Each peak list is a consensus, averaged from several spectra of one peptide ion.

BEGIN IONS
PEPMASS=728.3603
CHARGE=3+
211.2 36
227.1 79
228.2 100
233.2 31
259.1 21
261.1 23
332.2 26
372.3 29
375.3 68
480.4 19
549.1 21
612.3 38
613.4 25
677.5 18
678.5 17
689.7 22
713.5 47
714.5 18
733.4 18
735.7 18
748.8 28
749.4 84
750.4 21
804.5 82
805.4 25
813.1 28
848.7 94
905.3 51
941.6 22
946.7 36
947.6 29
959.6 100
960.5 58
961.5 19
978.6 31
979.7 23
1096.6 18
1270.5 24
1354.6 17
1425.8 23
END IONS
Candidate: VQM(ox)LAQAAEEHPLHGGTGIAH - 0.99
Share of listed intensity explained: 65%
Organism: Escherichia coli
Order not fixed by the main ion series: V1-Q2, P12-L13, G15-I19, A20-H21
Assignments:
227.1,y_2
612.3,y_7
749.4,y_8
959.6,y_10
480.4,y_10++
1096.6,y_11
549.1,y_11++
1354.6,y_13
1425.8,y_14
713.5,y_14++
748.8,y_15++
813.1,y_16++
848.7,y_17++
905.3,y_18++
978.6,y_19++
228.2,b_2
375.3,b_3 or y_8++
689.7,y_20-H2O+++ or y_20-NH3+++
941.6,y_10-H2O or b_9-NH3
750.4,y_8 iso1
960.5,y_10 iso1

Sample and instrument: Source organism: Escherichia coli. Fragmentation was done with HCD. MS2 resolution: low (0.5 m/z tolerance).